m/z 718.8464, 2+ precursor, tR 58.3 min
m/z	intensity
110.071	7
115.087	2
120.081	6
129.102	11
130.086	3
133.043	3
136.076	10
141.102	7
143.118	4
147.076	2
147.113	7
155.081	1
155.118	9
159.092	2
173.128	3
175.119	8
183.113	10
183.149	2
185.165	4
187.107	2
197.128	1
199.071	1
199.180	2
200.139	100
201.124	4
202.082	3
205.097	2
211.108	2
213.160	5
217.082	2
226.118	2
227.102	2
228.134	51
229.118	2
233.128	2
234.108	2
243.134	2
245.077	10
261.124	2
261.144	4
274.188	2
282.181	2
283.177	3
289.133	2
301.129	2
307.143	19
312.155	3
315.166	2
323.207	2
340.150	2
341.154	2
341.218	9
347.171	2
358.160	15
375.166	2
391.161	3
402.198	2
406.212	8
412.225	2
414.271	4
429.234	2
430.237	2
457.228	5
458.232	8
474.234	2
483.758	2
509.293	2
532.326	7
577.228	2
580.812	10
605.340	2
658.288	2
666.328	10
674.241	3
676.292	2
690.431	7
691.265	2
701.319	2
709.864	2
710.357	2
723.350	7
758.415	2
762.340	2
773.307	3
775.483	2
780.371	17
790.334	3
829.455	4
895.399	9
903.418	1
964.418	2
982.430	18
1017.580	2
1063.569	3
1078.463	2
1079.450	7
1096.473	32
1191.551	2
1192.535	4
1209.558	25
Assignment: NIINSDGGPYVC(cam)K [99%]
Modifications: carbamidomethylation on C12; Elemental formula: C61H97N17O21S; Precursor mass error: +1.2 ppm; Matched intensity: 61%; Bond coverage: 10 of 12; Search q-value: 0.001; From protein: Neural cell adhesion molecule 2 (NCAM2, A0A3Q1MA33); Protein positions: 270-282; Species: Bos taurus
Matched peaks: 147.113 -> y1; 307.143 -> y2; 406.212 -> y3; 666.328 -> y5; 723.350 -> y6; 780.371 -> y7; 895.399 -> y8; 982.430 -> y9; 1096.473 -> y10; 1209.558 -> y11; 228.134 -> b2; 341.218 -> b3; 129.102 -> y1-H2O; 130.086 -> y1-NH3; 289.133 -> y2-H2O; 964.418 -> y9-H2O; 1078.463 -> y10-H2O; 1079.450 -> y10-NH3; 1191.551 -> y11-H2O; 1192.535 -> y11-NH3; 211.108 -> b2-NH3; 323.207 -> b3-H2O; 200.139 -> a2; 155.081 -> GP internal; 202.082 -> NS internal; 233.128 -> PY-CO internal; 261.124 -> PY internal; 315.166 -> INS internal; 375.166 -> GGPY internal; 133.043 -> immonium C(cam); 136.076 -> immonium Y

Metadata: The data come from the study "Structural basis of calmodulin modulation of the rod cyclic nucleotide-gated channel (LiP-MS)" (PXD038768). The sample was taken from Bos taurus. Conditions of this sample: material: rod outer segment membranes. Proteins were digested with trypsin. The instrument was Orbitrap Exploris 480, and the fragmentation method was HCD.